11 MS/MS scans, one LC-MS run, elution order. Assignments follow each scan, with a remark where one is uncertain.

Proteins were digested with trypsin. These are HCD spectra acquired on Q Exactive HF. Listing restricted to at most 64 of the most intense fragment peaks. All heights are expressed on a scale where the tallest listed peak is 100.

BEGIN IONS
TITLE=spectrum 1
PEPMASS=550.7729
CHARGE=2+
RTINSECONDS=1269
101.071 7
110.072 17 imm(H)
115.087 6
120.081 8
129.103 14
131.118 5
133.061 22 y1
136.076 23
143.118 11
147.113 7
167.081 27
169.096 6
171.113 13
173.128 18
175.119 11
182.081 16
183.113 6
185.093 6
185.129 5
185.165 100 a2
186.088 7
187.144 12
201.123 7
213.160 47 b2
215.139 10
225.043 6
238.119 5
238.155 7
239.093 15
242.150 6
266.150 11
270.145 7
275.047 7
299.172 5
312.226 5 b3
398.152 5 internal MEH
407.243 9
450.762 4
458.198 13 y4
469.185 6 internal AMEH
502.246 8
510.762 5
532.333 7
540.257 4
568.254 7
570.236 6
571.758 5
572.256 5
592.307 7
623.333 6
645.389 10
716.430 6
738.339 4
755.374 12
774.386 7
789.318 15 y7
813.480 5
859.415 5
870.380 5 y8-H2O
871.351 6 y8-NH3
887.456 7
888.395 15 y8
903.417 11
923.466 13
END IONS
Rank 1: VIVAMEHTSN, probability 0.55; alternatively none of these, probability 0.45

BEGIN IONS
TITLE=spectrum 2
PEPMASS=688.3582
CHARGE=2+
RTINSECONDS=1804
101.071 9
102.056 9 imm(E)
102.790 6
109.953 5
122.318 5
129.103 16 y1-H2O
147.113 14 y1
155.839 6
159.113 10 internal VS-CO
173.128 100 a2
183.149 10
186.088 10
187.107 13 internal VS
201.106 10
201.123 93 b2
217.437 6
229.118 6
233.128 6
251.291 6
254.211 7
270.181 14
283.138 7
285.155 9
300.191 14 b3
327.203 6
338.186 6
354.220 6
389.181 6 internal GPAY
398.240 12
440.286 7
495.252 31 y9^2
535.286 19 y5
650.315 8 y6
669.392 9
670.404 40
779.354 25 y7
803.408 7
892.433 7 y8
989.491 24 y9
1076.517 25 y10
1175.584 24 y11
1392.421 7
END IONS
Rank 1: TVVSPIEDGPAYK, probability 0.99

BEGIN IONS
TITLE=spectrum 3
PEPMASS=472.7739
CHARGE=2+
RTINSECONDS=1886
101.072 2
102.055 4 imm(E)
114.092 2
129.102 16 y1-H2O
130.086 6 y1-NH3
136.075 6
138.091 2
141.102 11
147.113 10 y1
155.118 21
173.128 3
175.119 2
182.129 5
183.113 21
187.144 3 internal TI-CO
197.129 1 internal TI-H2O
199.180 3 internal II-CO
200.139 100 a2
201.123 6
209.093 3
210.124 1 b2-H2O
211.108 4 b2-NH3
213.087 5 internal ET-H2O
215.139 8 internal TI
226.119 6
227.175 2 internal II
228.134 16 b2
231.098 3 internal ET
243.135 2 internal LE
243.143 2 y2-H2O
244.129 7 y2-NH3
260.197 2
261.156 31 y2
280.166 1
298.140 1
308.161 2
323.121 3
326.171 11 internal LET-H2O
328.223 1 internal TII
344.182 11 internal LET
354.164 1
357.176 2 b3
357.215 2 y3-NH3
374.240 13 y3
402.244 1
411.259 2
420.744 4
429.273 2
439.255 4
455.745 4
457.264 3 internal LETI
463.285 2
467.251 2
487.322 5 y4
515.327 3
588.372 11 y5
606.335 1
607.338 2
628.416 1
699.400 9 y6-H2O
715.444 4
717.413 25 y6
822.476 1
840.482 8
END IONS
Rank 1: NLETIINK, probability 0.99

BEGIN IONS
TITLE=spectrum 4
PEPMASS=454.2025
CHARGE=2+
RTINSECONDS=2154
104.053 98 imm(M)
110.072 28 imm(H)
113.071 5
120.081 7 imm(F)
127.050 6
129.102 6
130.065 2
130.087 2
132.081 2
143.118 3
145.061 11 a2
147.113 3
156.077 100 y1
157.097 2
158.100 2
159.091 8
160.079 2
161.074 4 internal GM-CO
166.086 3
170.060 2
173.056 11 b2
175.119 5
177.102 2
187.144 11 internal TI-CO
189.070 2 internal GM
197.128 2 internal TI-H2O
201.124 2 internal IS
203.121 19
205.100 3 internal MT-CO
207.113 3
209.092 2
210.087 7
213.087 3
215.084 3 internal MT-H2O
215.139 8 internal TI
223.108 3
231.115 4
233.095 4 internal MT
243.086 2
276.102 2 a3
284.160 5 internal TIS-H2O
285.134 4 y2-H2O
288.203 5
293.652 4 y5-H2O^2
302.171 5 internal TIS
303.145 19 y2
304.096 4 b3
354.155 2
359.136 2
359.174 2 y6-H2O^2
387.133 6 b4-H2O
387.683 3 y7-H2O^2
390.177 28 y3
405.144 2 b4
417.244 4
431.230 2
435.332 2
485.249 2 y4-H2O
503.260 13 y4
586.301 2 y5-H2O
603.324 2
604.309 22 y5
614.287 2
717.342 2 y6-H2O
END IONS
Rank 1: DGMTISFH, probability 0.99

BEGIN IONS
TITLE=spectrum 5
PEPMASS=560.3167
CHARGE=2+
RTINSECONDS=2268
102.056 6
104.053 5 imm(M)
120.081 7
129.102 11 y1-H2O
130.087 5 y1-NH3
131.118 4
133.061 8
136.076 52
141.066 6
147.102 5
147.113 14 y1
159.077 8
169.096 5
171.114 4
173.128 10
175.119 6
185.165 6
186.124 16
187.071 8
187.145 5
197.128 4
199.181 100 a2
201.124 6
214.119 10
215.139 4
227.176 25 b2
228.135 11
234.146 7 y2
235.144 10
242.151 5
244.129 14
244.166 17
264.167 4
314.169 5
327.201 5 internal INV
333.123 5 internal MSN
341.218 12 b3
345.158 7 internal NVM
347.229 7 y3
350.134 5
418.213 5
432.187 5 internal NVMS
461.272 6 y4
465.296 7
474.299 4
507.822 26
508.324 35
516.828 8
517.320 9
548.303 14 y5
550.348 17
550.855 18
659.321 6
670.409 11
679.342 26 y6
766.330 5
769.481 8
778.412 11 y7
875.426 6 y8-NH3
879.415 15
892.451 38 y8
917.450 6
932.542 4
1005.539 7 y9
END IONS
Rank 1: LINVMSNLSK picked at isotope +1, probability 0.99

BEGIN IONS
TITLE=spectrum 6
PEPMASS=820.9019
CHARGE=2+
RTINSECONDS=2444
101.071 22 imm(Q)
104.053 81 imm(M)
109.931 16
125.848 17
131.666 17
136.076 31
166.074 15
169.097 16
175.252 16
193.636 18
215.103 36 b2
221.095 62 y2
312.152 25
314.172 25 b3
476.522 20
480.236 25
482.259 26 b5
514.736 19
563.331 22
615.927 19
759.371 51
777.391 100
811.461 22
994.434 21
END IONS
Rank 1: VDVPAPDVNTNGQIMA, probability 0.85; alternatively none of these, probability 0.15

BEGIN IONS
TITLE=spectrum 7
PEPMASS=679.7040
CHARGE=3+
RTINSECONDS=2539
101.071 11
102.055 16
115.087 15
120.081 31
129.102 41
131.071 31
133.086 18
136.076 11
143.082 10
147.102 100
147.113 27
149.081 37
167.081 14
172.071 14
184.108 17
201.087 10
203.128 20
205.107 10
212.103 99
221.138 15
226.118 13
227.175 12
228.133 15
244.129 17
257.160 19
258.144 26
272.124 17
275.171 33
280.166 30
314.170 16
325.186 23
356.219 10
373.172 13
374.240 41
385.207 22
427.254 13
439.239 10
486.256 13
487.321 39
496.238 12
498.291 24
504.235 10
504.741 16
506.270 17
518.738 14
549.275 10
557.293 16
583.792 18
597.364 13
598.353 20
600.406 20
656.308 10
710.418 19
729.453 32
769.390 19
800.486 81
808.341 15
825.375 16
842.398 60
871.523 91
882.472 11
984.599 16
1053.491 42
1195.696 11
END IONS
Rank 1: unknown

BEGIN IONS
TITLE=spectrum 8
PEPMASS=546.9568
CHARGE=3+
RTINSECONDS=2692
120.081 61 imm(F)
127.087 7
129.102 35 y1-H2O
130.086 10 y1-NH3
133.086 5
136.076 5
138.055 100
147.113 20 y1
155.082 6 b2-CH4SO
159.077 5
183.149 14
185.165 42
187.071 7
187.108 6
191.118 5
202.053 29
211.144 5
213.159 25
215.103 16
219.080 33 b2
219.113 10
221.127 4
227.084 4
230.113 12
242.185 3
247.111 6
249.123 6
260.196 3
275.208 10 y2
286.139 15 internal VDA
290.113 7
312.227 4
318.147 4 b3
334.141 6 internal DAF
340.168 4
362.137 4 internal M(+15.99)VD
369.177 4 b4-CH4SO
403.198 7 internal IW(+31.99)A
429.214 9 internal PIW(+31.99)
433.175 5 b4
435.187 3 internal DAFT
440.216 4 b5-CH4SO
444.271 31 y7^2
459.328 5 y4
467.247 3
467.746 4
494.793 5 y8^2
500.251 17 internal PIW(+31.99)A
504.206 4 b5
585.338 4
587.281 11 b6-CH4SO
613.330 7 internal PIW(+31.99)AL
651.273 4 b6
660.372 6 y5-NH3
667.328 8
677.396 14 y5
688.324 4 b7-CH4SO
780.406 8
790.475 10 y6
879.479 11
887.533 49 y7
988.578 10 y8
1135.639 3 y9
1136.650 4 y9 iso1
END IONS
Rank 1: AM(+15.99)VDAFTPIW(+31.99)ALKK, probability 0.90

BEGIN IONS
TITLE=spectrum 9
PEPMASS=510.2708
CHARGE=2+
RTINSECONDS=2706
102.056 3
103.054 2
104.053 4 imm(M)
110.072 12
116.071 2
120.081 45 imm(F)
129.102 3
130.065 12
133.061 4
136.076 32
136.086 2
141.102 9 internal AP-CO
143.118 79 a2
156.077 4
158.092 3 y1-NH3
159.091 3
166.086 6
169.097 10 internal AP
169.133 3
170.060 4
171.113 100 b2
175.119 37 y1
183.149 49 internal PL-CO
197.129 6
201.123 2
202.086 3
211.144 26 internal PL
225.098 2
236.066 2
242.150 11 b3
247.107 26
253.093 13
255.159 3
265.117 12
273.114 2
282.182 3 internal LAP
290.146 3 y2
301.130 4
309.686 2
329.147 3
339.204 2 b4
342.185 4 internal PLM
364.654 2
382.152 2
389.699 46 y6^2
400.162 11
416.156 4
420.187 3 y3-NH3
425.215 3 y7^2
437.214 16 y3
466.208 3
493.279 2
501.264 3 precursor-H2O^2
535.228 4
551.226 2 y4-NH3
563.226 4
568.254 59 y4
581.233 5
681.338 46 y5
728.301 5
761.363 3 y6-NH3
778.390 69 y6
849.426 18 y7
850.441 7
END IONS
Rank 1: GLAPLMFDR, probability 0.99

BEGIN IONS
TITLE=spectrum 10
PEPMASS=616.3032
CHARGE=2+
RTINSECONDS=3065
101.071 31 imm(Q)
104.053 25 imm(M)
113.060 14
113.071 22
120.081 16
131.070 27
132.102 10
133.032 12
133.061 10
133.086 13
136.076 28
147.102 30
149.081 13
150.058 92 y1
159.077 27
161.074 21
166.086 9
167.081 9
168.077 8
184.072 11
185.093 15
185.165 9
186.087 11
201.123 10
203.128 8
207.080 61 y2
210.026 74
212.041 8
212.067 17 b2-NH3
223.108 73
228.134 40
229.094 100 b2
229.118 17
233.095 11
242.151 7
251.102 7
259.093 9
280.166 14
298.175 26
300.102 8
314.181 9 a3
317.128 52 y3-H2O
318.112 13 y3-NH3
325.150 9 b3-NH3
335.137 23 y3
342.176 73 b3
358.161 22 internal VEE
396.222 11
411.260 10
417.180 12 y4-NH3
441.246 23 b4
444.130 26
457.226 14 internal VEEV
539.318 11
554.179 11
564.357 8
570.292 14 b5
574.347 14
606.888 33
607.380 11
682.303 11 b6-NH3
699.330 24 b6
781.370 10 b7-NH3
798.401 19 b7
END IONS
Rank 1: NNIVEEVVQGM, probability 0.99

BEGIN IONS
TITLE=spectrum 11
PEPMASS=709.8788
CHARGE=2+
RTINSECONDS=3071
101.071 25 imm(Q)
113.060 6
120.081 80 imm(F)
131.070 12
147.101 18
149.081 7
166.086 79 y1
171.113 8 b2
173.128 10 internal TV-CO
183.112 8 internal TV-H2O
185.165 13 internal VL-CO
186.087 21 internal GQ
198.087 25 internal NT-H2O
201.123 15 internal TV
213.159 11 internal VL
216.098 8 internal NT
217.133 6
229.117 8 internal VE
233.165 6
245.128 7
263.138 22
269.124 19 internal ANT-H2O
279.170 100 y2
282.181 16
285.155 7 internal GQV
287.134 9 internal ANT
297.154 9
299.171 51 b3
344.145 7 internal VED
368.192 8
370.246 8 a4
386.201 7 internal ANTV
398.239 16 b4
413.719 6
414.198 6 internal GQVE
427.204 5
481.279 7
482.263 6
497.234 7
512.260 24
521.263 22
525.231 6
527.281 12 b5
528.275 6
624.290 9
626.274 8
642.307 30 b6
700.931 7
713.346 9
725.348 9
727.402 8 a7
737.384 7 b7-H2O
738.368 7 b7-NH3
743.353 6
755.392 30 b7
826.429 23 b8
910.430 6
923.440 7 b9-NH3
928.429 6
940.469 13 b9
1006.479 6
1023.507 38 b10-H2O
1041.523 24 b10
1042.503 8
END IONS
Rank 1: LGQVEDIANTVLF, probability 0.99